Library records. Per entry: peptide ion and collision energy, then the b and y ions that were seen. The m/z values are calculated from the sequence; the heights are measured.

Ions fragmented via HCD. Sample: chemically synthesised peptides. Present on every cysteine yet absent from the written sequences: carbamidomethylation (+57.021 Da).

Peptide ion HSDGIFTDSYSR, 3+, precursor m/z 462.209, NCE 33
175.119   38 (y1)
225.098   31 (b2)
262.151   25 (y2)
340.125   7 (b3)
379.677   4 (b7^2)
397.147   46 (b4)
425.214   29 (y3)
510.231   100 (b5)
512.246   93 (y4)
627.273   71 (y5)
657.299   25 (b6)
728.321   52 (y6)
758.347   2 (b7)
873.374   2 (b8)
875.389   9 (y7)

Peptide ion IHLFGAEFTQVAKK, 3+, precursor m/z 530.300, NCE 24
147.113   4 (y1)
251.150   36 (b2)
275.208   1 (y2)
287.190   1 (y5^2)
320.184   1 (b6^2)
337.713   6 (y6^2)
346.245   5 (y3)
364.234   10 (b3)
411.248   10 (y7^2)
445.313   6 (y4)
475.769   1 (y8^2)
508.764   4 (b9^2)
511.287   1 (y9^2)
511.303   1 (b4)
539.798   8 (y10^2)
568.324   1 (b5)
573.372   6 (y5)
613.332   31 (y11^2)
639.361   8 (b6)
669.874   100 (y12^2)
674.420   11 (y6)
738.404   9 (y13^2)
768.404   16 (b7)
821.488   8 (y7)
915.472   5 (b8)
950.531   2 (y8)
1078.589   4 (y10)
1314.684   1 (b12)

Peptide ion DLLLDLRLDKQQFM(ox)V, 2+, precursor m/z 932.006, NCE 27
229.118   55 (b2)
265.122   60 (y2)
342.202   94 (b3)
412.190   62 (y3)
455.286   15 (b4)
540.249   22 (y4)
570.313   20 (b5)
647.353   100 (y10^2)
668.307   33 (y5)
726.414   38 (b12^2)
761.408   38 (y12^2)
796.402   41 (y6)
799.949   68 (b13^2)
839.499   43 (b7)
873.466   68 (b14^2)
874.492   88 (y14^2)
952.583   46 (b8)
1067.609   90 (b9)
1195.704   73 (b10)
1293.698   25 (y10)
1323.763   56 (b11)
1408.725   18 (y11)
1451.822   56 (b12)

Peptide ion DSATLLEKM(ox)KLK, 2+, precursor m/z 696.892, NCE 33
147.113   100 (y1)
203.066   61 (b2)
260.197   46 (y2)
274.103   36 (b3)
375.151   88 (b4)
388.292   24 (y3)
453.278   13 (y7^2)
488.235   29 (b5)
509.820   26 (y8^2)
535.327   29 (y4)
560.344   40 (y9^2)
595.862   32 (y10^2)
601.319   22 (b6)
623.839   21 (b11^2)
639.378   29 (y11^2)
663.422   35 (y5)
730.362   9 (b7)
792.465   74 (y6)
858.457   8 (b8)
905.549   85 (y7)
1005.492   9 (b9)
1018.633   40 (y8)
1119.681   17 (y9)
1133.587   8 (b10)

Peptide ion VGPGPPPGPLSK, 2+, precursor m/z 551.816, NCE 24
147.113   7 (y1)
157.097   2 (b2)
234.145   7 (y2)
254.150   14 (b3)
311.171   12 (b4)
396.734   18 (y8^2)
408.224   6 (b5)
425.245   7 (y9^2)
473.771   100 (y10^2)
502.282   39 (y11^2)
505.277   2 (b6)
598.356   3 (y6)
695.409   10 (y7)
792.461   20 (y8)
849.483   14 (y9)
869.488   6 (b10)

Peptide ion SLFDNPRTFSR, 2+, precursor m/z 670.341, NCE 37
175.119   46 (y1)
201.123   39 (b2)
262.151   9 (y2)
333.688   2 (y5^2)
348.192   3 (b3)
382.214   28 (y6^2)
409.219   9 (y3)
439.236   100 (y7^2)
463.219   6 (b4)
466.235   1 (b8^2)
496.749   7 (y8^2)
510.267   23 (y4)
570.283   11 (y9^2)
626.825   4 (y10^2)
763.421   4 (y6)
830.416   5 (b7)
877.464   2 (y7)
931.463   4 (b8)
992.491   2 (y8)
1078.532   4 (b9)
1139.559   2 (y9)
1165.564   6 (b10)

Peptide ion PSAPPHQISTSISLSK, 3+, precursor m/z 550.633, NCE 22
147.113   5 (y1)
185.092   33 (b2)
234.145   4 (y2)
256.129   12 (b3)
294.150   21 (b6^2)
358.180   82 (b7^2)
414.722   46 (b8^2)
434.261   4 (y4)
450.235   4 (b5)
458.238   14 (b9^2)
532.303   10 (y10^2)
587.294   22 (b6)
600.833   3 (y11^2)
634.377   3 (y6)
649.359   9 (y12^2)
697.886   100 (y13^2)
733.404   75 (y14^2)
735.425   5 (y7)
776.920   80 (y15^2)
822.457   44 (y8)
935.541   32 (y9)
1063.599   15 (y10)

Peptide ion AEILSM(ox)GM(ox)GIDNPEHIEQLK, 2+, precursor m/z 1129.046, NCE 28
147.113   5 (y1)
201.087   36 (b2)
260.197   15 (y2)
314.171   100 (b3)
388.255   23 (y3)
427.255   22 (b4)
514.287   21 (b5)
517.298   70 (y4)
630.382   32 (y5)
661.323   9 (b6)
767.441   40 (y6)
865.379   9 (b8)
872.406   24 (y15^2)
915.922   58 (y16^2)
922.401   8 (b9)
935.422   6 (b17^2)
972.464   55 (y17^2)
993.536   100 (y8)
999.451   9 (b18^2)
1029.006   25 (y18^2)
1035.485   12 (b10)
1055.993   25 (b19^2)
1107.579   71 (y9)
1150.512   23 (b11)
1222.606   54 (y10)
1264.555   24 (b12)
1392.712   34 (y12)
1596.769   10 (y14)

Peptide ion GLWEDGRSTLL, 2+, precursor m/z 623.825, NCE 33
132.102   14 (y1)
171.113   10 (b2)
245.186   11 (y2)
357.192   8 (b3)
486.235   2 (b4)
538.772   3 (y9^2)
646.388   42 (y6)
761.415   76 (y7)
814.384   7 (b7)
890.458   100 (y8)
901.416   4 (b8)
1002.464   24 (b9)
1076.537   50 (y9)
1115.548   9 (b10)

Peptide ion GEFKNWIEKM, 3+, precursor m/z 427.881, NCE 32
150.058   26 (y1)
187.071   62 (b2)
278.153   100 (y2)
407.196   63 (y3)
474.752   13 (y7^2)
520.280   31 (y4)
548.286   26 (y8^2)
576.278   44 (b5)
706.359   17 (y5)
762.357   17 (b6)
820.402   29 (y6)
948.497   10 (y7)

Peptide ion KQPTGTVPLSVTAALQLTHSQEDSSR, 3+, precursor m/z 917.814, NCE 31
175.119   8 (y1)
228.134   1 (b4^2)
257.161   34 (b2)
262.151   3 (y2)
349.183   29 (y3)
354.214   2 (b3)
455.261   3 (b4)
461.771   1 (b9^2)
464.210   8 (y4)
473.205   8 (y8^2)
505.287   2 (b10^2)
512.283   2 (b5)
523.729   6 (y9^2)
554.822   1 (b11^2)
580.271   4 (y10^2)
593.253   5 (y5)
605.346   5 (b12^2)
613.330   3 (b6)
640.864   4 (b13^2)
644.300   4 (y11^2)
676.383   6 (b14^2)
700.842   7 (y12^2)
712.399   16 (b7)
721.311   7 (y6)
732.925   2 (b15^2)
736.360   4 (y13^2)
771.879   4 (y14^2)
796.954   1 (b16^2)
808.343   25 (y7)
822.403   7 (y15^2)
853.496   3 (b17^2)
871.937   4 (y16^2)
915.453   12 (y17^2)
922.536   2 (b9)
945.402   25 (y8)
971.995   4 (y18^2)
1009.568   2 (b10)
1020.521   100 (y19^2)
1046.450   31 (y9)
1070.056   11 (y20^2)
1108.636   2 (b11)
1120.579   4 (y21^2)
1149.090   13 (y22^2)
1159.534   20 (y10)
1199.614   8 (y23^2)
1202.129   1 (b23^2)
1209.684   2 (b12)
1248.141   88 (y24^2)
1287.592   16 (y11)
1351.758   2 (b14)
1400.676   10 (y12)
1464.842   2 (b15)
1471.714   9 (y13)
1542.751   5 (y14)
1643.798   8 (y15)
1742.867   2 (y16)
1829.899   2 (y17)

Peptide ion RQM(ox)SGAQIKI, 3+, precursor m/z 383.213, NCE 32
132.102   26 (y1)
216.605   43 (b3^2)
260.121   8 (b4^2)
260.197   77 (y2)
285.167   100 (b2)
373.281   19 (y3)
432.202   36 (b3)
501.340   12 (y4)
519.234   5 (b4)
572.377   9 (y5)
576.256   46 (b5)
629.398   13 (y6)
647.293   14 (b6)
716.430   8 (y7)
775.352   11 (b7)